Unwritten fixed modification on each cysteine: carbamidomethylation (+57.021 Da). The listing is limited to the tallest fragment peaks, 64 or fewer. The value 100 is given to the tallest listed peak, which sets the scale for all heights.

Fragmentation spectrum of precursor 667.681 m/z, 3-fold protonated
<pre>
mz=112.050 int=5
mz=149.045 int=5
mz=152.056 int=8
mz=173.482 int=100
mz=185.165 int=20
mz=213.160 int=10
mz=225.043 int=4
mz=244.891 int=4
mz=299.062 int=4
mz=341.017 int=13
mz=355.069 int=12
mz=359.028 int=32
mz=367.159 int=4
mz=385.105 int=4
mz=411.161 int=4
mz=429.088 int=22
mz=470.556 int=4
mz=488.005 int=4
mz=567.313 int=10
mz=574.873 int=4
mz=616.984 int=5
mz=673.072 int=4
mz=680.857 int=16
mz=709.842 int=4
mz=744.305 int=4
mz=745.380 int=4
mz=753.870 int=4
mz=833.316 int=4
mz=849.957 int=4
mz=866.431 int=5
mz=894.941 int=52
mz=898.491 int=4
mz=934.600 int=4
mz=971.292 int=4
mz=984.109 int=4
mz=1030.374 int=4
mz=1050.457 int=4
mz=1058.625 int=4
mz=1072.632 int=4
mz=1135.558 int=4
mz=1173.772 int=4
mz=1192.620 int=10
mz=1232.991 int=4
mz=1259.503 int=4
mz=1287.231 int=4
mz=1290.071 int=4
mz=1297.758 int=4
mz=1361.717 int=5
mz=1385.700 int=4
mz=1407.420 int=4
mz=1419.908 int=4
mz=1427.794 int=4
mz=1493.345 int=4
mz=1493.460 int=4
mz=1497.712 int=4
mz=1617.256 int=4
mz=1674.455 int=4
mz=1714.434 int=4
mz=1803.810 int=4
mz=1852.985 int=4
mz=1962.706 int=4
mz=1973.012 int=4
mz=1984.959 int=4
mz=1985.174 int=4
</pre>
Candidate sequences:
1. VLGGGGAEPAPAKEEAPPPEK (very likely, 90%)
PTMs: none
Calculated mass: 2000.0215 Da
Intensity explained: 25%
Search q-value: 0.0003
Measured neutral mass: 2000.021 Da
Residues the ladder does not order: V1-L2, G4-A7, P9-A10, P11-A16, P17-K21
Peak assignments: 185.165 = a2; 213.160 = b2; 567.313 = y5; 680.857 = y13++; 745.380 = y14++; 866.431 = y18++; 894.941 = y19++; 1192.620 = y11

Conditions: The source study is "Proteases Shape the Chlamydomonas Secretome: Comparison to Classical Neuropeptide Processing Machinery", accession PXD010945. Sample species: Chlamydomonas reinhardtii. Recorded for this sample: material: soluble secretome of mating gametes; extract: SDS-PAGE gel slice, tryptic digest. The enzyme used for digestion was trypsin. Acquisition: HCD on Orbitrap Fusion.